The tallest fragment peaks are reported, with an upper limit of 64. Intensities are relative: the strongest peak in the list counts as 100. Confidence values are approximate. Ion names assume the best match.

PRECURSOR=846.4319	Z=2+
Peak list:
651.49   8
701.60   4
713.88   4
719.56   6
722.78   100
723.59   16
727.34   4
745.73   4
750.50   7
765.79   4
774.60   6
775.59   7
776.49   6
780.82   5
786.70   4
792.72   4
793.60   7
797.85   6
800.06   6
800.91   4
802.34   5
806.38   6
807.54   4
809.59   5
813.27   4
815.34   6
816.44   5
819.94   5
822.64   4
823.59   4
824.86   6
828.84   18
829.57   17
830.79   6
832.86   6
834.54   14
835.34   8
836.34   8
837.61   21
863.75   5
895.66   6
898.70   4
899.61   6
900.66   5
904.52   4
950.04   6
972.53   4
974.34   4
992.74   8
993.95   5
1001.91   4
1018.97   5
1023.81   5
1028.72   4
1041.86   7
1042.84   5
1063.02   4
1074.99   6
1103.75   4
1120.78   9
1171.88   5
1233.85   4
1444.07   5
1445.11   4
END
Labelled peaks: y5 at 651.49; y12^2+ at 722.78; y6 at 750.50; b7 at 829.57; precursor-H2O^2+ at 837.61; y8 at 992.74; b9-H2O at 1023.81; b9 at 1041.86; b9 isotope at 1042.84; y9-NH3 at 1103.75; y9 at 1120.78; y10 at 1233.85
Peptide call: FTPLLQELVEDMEK
Posterior probability: 0.99
PTMs: none
Formula: C76H122N16O25S
Calculated mass: 1690.8488 Da
Matched intensity: 40%
Order not shown by the fragments: F1-T2, P3-L4, E10-K14

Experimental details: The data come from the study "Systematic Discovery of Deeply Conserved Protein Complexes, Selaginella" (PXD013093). In terms of species, the sample is from Selaginella moellendorffii. The sample: run type: fraction series; material: green tissue; extract: native protein extract, size exclusion chromatography; fraction: SEC fraction 20. The peptides come from proteins digested with trypsin. Instrument = Orbitrap Fusion Lumos. Low-resolution MS/MS; allow 0.5 m/z on fragment masses.